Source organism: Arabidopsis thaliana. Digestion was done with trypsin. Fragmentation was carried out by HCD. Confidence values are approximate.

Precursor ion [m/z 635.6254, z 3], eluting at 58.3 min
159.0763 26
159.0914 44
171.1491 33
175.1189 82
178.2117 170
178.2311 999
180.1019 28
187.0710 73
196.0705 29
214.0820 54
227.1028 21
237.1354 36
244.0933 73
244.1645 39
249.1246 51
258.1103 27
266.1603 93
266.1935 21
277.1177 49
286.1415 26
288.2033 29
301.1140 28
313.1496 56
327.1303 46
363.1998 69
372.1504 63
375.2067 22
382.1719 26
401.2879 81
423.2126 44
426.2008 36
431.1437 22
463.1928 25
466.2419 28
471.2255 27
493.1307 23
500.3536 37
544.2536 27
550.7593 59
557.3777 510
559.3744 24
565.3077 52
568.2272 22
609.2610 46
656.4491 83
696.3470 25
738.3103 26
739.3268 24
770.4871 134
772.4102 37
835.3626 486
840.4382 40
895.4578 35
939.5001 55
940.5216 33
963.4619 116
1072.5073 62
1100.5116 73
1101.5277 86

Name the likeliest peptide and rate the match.
GGEFEWVHKPEMDTSR (confidence 99%)

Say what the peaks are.
Imm-W: 159.09
y1: 175.12
b3: 244.09
y3: 363.20
WVH internal: 423.21
y9²⁺: 550.76
y5: 609.26
y6: 738.31
y7: 835.36
y8: 963.46
y9: 1100.51

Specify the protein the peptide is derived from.
(thale cress) hypothetical protein (AT9943_LOCUS14558, A0A7G2EWL1), residues 323 to 338; the same sequence is also encoded elsewhere (other genes: 1).

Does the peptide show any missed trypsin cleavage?
None.